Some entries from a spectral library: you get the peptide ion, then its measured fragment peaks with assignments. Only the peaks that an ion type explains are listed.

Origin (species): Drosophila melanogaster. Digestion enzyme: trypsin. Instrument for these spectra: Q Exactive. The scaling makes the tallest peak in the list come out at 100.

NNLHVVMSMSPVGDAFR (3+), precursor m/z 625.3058
761.3916 ... 100 y7
565.2742 ... 96 y5
664.3420 ... 50 y6
381.2028 ... 45 y7²⁺
110.0718 ... 38 imm(H)
677.3717 ... 38 b6
393.2269 ... 29 y3
169.1338 ... 28 int(PV-CO)
895.4397 ... 27 b8
104.0515 ... 25 imm(M)
877.4296 ... 24 b8-H2O
120.0811 ... 24 imm(F)
578.3010 ... 22 b5
848.4218 ... 20 y8
175.1190 ... 14 y1
129.1023 ... 14 int(VG-CO)
808.4109 ... 11 b7
479.2341 ... 10 b4
157.0972 ... 7 int(VG)
197.1288 ... 4 int(PV)
Posterior probability: 0.99

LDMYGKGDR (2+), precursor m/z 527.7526
532.2855 ... 100 y5
175.1192 ... 66 y1
695.3464 ... 54 y6
104.0533 ... 36 imm(M)
229.1195 ... 30 b2
136.0756 ... 28 imm(Y)
201.1231 ... 25 a2
826.3970 ... 13 y7
347.1686 ... 10 y3
519.2493 ... 9 parent-NH3²⁺
413.6962 ... 9 y7²⁺
809.3502 ... 8 y7-NH3
158.0924 ... 6 y1-NH3
471.2064 ... 4 y8²⁺
Posterior probability: 0.99

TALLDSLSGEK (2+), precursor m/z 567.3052
735.3497 ... 100 y7
173.0924 ... 78 b2
848.4378 ... 77 y8
145.0975 ... 75 a2
961.5164 ... 45 y9
620.3232 ... 33 y6
286.1760 ... 27 b3
420.2107 ... 20 y4
155.0815 ... 11 b2-H2O
333.1779 ... 6 y3
130.0862 ... 6 y1-NH3
129.1024 ... 6 y1-H2O
102.0545 ... 3 imm(E)
Posterior probability: 0.99

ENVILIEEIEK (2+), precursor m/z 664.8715
873.4852 ... 100 y7
244.0923 ... 63 b2
760.4135 ... 63 y6
986.5699 ... 59 y8
343.1614 ... 36 b3
325.1514 ... 35 b3-H2O
647.3229 ... 28 y5
226.0820 ... 21 b2-H2O
276.1544 ... 12 y2
129.1021 ... 9 y1-H2O
485.2596 ... 9 int(LIEE)
389.2383 ... 9 y3
147.1125 ... 8 y1
258.1450 ... 8 y2-H2O
102.0552 ... 7 a1
243.1337 ... 6 int(IE)
372.1761 ... 6 int(IEE)
428.2393 ... 5 y7-H2O²⁺
130.0862 ... 5 y1-NH3
Posterior probability: 0.99

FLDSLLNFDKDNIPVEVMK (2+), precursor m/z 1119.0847
2237.1558 ... 100 parent
702.3857 ... 32 y6
1535.7733 ... 11 b13
326.1714 ... 11 int(PVE)
377.2223 ... 7 y3
425.2397 ... 7 int(PVEV)
278.1530 ... 6 y2
1861.9584 ... 6 y16
120.0812 ... 5 imm(F)
1548.7488 ... 5 y13
147.1128 ... 4 y1
233.1648 ... 4 a2
197.1286 ... 4 int(PV)
506.2644 ... 4 y4
1434.7097 ... 4 y12
576.3005 ... 4 b5
261.1601 ... 4 b2
1044.5314 ... 4 y9
548.3079 ... 4 a5
929.5035 ... 4 y8
463.2198 ... 3 b4
129.1022 ... 3 y1-H2O
169.1333 ... 3 int(PV-CO)
1422.6726 ... 2 b12
298.1417 ... 2 int(LDS-H2O)
1287.6582 ... 2 y11
558.2888 ... 2 b5-H2O
316.1498 ... 2 int(LDS)
831.4252 ... 2 y14²⁺
1518.7456 ... 2 b13-NH3
429.2349 ... 2 int(LDSL)
1045.5613 ... 2 y18²⁺
201.1231 ... 1 int(SL)
815.4722 ... 1 y7
971.4878 ... 1 b17-H2O²⁺
803.4176 ... 1 b7
556.2766 ... 1 int(PVEVM)
879.4711 ... 1 y15-NH3²⁺
445.2043 ... 1 b4-H2O
130.0863 ... 1 y1-NH3
Posterior probability: 0.99

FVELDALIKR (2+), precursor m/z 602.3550
957.5771 ... 100 y8
219.1489 ... 86 a2
120.0807 ... 73 imm(F)
828.5262 ... 37 y7
247.1442 ... 32 b2
715.4473 ... 29 y6
600.4178 ... 27 y5
175.1194 ... 17 y1
376.1850 ... 17 b3
201.1224 ... 16 int(VE-CO)
229.1178 ... 11 int(VE)
1056.6370 ... 9 y9
939.5547 ... 7 y8-H2O
416.2986 ... 4 y3
358.1609 ... 4 int(ELD)
479.2923 ... 3 y8²⁺
Posterior probability: 0.90